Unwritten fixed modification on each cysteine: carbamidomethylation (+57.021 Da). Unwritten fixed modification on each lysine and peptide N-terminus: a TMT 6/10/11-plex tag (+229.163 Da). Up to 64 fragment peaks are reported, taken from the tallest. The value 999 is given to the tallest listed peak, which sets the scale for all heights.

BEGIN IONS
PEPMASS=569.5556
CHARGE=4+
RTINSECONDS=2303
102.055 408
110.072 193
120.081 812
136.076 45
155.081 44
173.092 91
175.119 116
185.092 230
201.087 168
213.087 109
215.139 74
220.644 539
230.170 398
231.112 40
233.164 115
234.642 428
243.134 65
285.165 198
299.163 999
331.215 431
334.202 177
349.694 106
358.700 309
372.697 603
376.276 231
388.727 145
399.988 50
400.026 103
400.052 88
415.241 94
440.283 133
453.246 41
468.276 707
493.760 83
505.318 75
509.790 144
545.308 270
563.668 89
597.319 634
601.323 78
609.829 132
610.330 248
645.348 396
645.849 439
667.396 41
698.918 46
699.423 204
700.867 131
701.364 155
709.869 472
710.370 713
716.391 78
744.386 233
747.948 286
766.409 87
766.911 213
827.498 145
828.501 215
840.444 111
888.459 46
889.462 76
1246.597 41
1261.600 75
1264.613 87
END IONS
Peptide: THEFIEAEAIEDREK (99%)
Mods: only the fixed ones; Calculated mass: 2274.1898 Da; Precursor mass error: +1.5 ppm; Share of listed intensity explained: 70%
Annotation: b(3)^2+ 299.16 | imm F 120.08 | y(10)^2+ M+1 710.37 | b(2) 468.28 | b(3) 597.32 | b(4)^2+ 372.70 | y(10)^2+ 709.87 | y(9)^2+ M+1 645.85 | b(1) 331.22 | b(2)^2+ 234.64 | imm E 102.06 | cleaved tag 230.17 | y(9)^2+ 645.35 | y(7)^2+ 545.31 | b(4) 744.39 | y(1) 376.28 | imm H 110.07 | internal EA 201.09 | y(10)-H2O^2+ M+1 701.36 | y(4)^2+ 388.73 | y(6)^2+ 509.79 | a(2) 440.28 | y(8)^2+ 609.83 | y(10)-H2O^2+ 700.87 | internal EA-CO 173.09 | y(11)^2+ 766.41 | b(6)^2+ 493.76 | a(4) 716.39 | y(2) 505.32 | internal IE-CO 215.14 | internal IE 243.13 | y(5)-NH3 888.46 | y(5)^2+ 453.25

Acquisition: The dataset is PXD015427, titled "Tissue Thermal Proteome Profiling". The sample was prepared from Rattus norvegicus. The enzyme used for digestion was trypsin. Instrument: Q Exactive, HCD.